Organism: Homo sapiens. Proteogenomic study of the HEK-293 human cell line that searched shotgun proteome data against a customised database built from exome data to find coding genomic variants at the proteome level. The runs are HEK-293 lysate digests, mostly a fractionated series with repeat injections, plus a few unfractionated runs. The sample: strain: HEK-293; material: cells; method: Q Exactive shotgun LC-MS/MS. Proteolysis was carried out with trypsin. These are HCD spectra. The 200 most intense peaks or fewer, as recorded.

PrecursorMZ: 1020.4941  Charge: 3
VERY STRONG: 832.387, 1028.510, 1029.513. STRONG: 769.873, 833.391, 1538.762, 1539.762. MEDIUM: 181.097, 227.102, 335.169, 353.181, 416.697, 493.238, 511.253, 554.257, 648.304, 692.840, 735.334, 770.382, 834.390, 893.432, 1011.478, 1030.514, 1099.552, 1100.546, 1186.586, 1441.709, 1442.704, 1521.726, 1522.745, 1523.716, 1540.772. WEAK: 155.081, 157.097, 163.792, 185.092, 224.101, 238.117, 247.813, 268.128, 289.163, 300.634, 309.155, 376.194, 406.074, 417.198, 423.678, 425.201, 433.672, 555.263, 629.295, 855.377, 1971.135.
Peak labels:
ion	m/z
y3	289.163
y4	376.194
y7	648.304
y8	735.334
y9	832.387
y9^2	416.697
y11	1028.510
y12	1099.552
y13	1186.586
y15^2	692.840
y16	1441.709
y17	1538.762
y17^2	769.873
b7	629.295
b9	855.377
b17	1521.726
y11-17	1011.478
int(PG)	155.081
int(GV)	157.097
int(SP)	185.092
int(PE)	227.102
int(PGPT)	353.181
int(PTPE)	425.201
int(PGPTSA)	511.253
y9^2 13C	417.198
y17^2 13C	770.382
y9 13C	833.391
y9 13C2	834.390
y11 13C	1029.513
y11 13C2	1030.514
y12 13C	1100.546
y16 13C	1442.704
y17 13C	1539.762
y17 13C2	1540.772
Sequences that fit:
- GQASSPTPEPGVGAGDLPGPTSAPVPSGSQSGGR: 90%
Molecular formula: C127H203N39O49 | Calculated mass: 3058.4592 Da | Explained intensity: 83% | Species: Homo sapiens | Neutral mass: 3058.460 Da